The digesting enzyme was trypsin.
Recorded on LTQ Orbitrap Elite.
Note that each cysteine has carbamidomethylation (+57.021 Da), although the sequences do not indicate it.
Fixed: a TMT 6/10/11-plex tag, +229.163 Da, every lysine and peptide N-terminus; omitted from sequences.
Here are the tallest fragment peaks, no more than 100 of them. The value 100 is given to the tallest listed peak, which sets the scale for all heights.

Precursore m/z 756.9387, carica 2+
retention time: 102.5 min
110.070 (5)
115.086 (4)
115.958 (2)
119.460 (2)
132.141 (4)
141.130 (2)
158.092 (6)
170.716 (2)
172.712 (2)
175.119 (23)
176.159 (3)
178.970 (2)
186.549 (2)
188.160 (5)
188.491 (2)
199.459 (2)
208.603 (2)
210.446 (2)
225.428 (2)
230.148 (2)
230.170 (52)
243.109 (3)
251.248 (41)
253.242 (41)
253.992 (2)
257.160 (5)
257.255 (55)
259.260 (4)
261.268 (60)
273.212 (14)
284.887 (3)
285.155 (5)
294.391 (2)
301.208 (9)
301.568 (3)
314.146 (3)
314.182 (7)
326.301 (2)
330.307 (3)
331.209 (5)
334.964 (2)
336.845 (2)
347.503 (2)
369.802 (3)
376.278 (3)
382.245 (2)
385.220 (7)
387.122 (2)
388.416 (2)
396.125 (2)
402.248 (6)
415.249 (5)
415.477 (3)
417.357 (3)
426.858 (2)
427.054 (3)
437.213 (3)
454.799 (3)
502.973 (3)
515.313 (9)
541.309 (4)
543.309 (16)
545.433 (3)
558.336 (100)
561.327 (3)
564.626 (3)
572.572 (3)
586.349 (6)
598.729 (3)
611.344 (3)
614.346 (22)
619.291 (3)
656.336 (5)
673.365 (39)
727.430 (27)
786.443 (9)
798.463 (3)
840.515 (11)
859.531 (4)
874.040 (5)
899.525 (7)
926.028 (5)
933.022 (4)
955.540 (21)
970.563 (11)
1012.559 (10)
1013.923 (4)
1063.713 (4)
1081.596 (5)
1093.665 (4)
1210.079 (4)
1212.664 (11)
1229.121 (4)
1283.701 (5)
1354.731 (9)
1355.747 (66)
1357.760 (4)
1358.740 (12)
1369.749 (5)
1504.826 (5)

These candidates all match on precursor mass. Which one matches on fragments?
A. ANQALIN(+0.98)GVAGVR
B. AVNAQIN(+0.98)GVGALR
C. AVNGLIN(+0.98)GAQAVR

Result: A, ANQALIN(+0.98)GVAGVR. How many b and y ions does each candidate match? 17 for A, 3 for B and 3 for C.

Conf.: near certain, 99%
Peaks accounted for:
175.119 y_1
331.209 y_3
402.248 y_4
558.336 y_6
673.365 y_7
786.443 y_8
899.525 y_9
970.563 y_10
1212.664 y_12
301.208 b_1
415.249 b_2
543.309 b_3
614.346 b_4
727.430 b_5
840.515 b_6
955.540 b_7
1012.559 b_8
158.092 y_1-NH3
257.160 y_2-NH3
314.182 y_3-NH3
385.220 y_4-NH3
541.309 y_6-NH3
656.336 y_7-NH3
1081.596 y_11-NH3
273.212 a_1
515.313 a_3
586.349 a_4
243.109 int(NQ)
285.155 int(GVAG)
314.146 int(NQA)
230.170 intact tag